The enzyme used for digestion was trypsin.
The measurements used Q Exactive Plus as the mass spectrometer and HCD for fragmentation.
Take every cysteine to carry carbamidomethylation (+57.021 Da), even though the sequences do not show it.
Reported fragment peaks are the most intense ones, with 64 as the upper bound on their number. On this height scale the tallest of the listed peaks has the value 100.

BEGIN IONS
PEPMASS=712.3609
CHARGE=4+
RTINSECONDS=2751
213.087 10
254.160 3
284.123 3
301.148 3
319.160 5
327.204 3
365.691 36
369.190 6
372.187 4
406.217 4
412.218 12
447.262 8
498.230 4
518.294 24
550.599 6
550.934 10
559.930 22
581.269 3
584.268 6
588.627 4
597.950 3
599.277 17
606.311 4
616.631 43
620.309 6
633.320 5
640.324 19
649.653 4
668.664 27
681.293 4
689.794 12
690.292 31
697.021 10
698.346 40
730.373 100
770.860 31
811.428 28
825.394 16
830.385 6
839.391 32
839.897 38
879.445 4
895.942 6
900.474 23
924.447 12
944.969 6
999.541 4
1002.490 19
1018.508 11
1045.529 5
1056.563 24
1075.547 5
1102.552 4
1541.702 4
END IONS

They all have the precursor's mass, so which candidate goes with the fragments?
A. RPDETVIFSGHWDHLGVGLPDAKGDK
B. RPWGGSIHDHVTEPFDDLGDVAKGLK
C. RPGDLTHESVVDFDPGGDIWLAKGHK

Which one? A, RPDETVIFSGHWDHLGVGLPDAKGDK. Matches among the b and y ions: 30 for A, 2 for B and 2 for C.

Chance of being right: 0.99
Peak labels:
* 213.087 = int(PD)
* 254.160 = b2+
* 284.123 = int(PDA)
* 301.148 = y3-H2O+
* 319.160 = y3+
* 327.204 = int(LGVG)
* 365.691 = y7++
* 369.190 = b3+
* 372.187 = int(DAKG)
* 406.217 = b7++
* 412.218 = int(PDAK)
* 447.262 = y4+
* 498.230 = b4+
* 518.294 = y5+
* 559.930 = b14+++
* 581.269 = b5-H2O+
* 584.268 = int(PDAKGD)
* 599.277 = b5+
* 616.631 = b16+++
* 620.309 = b11++
* 633.320 = y6+
* 649.653 = b17+++
* 668.664 = b18+++
* 698.346 = b6+
* 730.373 = y7+
* 770.860 = b13++
* 811.428 = b7+
* 830.385 = b14-H2O++
* 839.391 = b14++
* 839.897 = b14++ iso1
* 895.942 = b15++
* 900.474 = y9+
* 924.447 = b16++
* 944.969 = y18++
* 999.541 = y10+
* 1002.490 = b18++
* 1018.508 = y19++
* 1045.529 = b9+
* 1056.563 = y11+
* 1102.552 = b10+